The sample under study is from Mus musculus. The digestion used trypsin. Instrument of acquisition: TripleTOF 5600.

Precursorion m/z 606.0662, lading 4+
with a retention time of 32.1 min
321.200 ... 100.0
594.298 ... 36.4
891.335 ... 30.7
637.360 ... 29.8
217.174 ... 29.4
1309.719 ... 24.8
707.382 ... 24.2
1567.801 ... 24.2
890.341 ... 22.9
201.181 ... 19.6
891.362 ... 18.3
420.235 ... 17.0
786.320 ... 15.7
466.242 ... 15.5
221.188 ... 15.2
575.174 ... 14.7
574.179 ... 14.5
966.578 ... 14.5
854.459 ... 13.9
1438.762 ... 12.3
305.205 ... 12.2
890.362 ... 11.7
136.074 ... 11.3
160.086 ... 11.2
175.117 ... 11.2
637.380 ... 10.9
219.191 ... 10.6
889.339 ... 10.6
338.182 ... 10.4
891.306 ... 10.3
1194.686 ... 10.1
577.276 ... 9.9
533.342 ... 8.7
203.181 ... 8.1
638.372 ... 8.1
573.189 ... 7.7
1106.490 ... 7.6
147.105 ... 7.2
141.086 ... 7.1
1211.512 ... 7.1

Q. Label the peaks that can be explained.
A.
- 175.117: y1 +R
- 338.182: y2 +Y
- 466.242: y3 +Q
- 594.298: y4 +Q
- 707.382: y5 +L
- 854.459: y6 +F
- 420.235: b1 +(+304.21)-D
- 966.578: b3 +K(+304.21)N
- 1194.686: b5 +LD
- 1309.719: b6 +D
- 1438.762: b7 +E
- 1567.801: b8 +E
- 577.276: y4-NH3
- 136.074: Imm-Y

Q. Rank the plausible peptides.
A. (+304.21)-DK(+304.21)NLDDEEFLQQYR
Confidence: 99%